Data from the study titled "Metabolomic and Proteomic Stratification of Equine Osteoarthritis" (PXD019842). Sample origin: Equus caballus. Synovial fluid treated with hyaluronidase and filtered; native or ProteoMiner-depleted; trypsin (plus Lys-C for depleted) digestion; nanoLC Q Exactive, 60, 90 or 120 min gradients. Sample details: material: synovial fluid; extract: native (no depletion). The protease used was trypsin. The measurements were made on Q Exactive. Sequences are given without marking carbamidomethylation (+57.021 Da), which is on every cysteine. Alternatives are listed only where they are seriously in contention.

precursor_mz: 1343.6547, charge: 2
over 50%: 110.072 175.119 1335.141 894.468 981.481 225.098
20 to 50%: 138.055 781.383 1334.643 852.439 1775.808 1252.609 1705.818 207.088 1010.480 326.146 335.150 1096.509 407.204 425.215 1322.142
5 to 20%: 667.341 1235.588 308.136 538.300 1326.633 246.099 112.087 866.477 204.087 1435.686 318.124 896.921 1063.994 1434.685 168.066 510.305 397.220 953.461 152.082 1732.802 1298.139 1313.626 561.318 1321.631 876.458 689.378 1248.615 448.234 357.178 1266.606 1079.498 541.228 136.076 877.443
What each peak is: 110.072 -> imm H; 175.119 -> y1; 1335.141 -> precursor-NH3^2; 894.468 -> b8; 981.481 -> y7; 225.098 -> b2; 781.383 -> b7; 1334.643 -> precursor-H2O^2; 852.439 -> y6; 1775.808 -> y14-NH3; 1252.609 -> y9; 1705.818 -> b15; 207.088 -> b2-H2O; 1010.480 -> y16^2; 326.146 -> b3; 335.150 -> y2; 1096.509 -> y8; 407.204 -> b4-H2O; 425.215 -> b4; 667.341 -> b6; 1235.588 -> y9-NH3; 308.136 -> b3-H2O; 538.300 -> b5; 112.087 -> imm R-NH3; 866.477 -> a8; 1435.686 -> b13 M+1; 318.124 -> y2-NH3; 896.921 -> y14^2; 1434.685 -> b13; 510.305 -> a5; 397.220 -> a4; 953.461 -> y15^2; 561.318 -> y4; 876.458 -> b8-H2O; 689.378 -> y5; 1248.615 -> b11; 448.234 -> y3; 357.178 -> internal LEN; 1266.606 -> y21-NH3^2; 541.228 -> internal PQEAD; 136.076 -> imm Y; 877.443 -> b8-NH3
Top candidate: HSTVLENLPQEADRDEYQLLCR (99%)
Modifications: only the fixed ones
Mass error: +4.9 ppm
Matched intensity: 84%
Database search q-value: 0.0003
Precursor neutral mass: 2685.295 Da
Residues whose order the peaks leave open: H1-S2, P9-E11, A12-D13